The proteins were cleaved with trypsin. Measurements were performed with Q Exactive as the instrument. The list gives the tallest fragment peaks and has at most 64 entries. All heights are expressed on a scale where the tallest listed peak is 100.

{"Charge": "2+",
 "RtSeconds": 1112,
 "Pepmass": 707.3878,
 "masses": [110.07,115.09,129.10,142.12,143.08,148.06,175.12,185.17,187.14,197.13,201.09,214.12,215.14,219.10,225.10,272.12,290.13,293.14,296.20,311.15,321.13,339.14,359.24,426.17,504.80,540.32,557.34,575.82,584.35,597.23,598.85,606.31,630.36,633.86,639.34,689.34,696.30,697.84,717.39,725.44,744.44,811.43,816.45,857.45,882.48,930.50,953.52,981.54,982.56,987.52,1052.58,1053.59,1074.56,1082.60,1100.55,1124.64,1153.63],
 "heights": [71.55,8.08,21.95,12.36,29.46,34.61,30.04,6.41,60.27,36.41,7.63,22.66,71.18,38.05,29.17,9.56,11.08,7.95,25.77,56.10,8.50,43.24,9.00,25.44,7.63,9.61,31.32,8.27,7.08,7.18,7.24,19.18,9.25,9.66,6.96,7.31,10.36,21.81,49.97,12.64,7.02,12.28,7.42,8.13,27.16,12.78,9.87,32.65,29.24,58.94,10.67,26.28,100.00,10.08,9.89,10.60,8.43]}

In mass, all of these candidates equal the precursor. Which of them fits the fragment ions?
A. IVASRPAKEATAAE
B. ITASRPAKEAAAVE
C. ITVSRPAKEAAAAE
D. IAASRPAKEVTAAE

Answer: C
Per candidate, the matched b and y ions number 5 for A, 4 for B, 13 for C and 5 for D.

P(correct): 0.99
Fragment ions: 215.14: b2, 187.14: a2, 219.10: y2, 197.13: b2-H2O, 148.06: y1, 557.34: b5, 982.56: b9, 1053.59: b10, 296.20: b3-H2O, 214.12: internal-AAA, 725.44: b7, 290.13: y3, 1124.64: b11, 1100.55: y11, 633.86: b13++, 540.32: b5-NH3, 272.12: y3-H2O, 857.45: y9, 201.09: y2-H2O, 689.34: y7